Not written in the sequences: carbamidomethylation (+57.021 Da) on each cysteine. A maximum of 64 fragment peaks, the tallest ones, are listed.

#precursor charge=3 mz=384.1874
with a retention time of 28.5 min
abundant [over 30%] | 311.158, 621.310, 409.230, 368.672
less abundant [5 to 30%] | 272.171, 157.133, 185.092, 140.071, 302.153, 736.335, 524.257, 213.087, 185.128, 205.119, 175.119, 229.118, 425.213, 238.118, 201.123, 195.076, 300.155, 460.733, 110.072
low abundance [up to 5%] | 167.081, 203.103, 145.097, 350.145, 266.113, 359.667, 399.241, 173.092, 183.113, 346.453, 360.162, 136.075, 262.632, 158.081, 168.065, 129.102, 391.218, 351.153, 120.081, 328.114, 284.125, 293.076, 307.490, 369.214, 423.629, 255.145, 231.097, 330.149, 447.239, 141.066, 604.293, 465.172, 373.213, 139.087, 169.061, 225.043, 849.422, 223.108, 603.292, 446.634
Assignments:
* 175.119 = y1
* 272.171 = y2
* 409.230 = y3
* 205.119 = y3^2+
* 524.257 = y4
* 262.632 = y4^2+
* 621.310 = y5
* 311.158 = y5^2+
* 736.335 = y6
* 368.672 = y6^2+
* 849.422 = y7
* 425.213 = y7^2+
* 460.733 = y8^2+
* 307.490 = y8^3+
* 231.097 = b2
* 255.145 = y2-NH3
* 391.218 = y3-H2O
* 302.153 = y5-H2O^2+
* 359.667 = y6-H2O^2+
* 360.162 = y6-NH3^2+
* 213.087 = b2-H2O
* 284.125 = b3-H2O
* 203.103 = a2
* 145.097 = TA-CO internal
* 157.133 = AL-CO internal
* 173.092 = TA internal
* 185.128 = AL internal
* 201.123 = LD-CO internal
* 229.118 = LD internal
* 300.155 = ALD internal
* 328.114 = DPD internal
* 350.145 = PDH internal
* 465.172 = DPDH internal
* 110.072 = Imm-H
Shortlist:
* ETALDPDHPR: very strong, 99%
Error: -0.9 ppm; From protein: Nephrocystin-3 (NPHP3, Q7Z494); Organism: Homo sapiens; Precursor neutral mass: 1149.540 Da; Stretches of unproven order: E1-T2

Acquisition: Organism of origin: Homo sapiens. Proteolytic enzyme: trypsin. Fragmentation mode: HCD.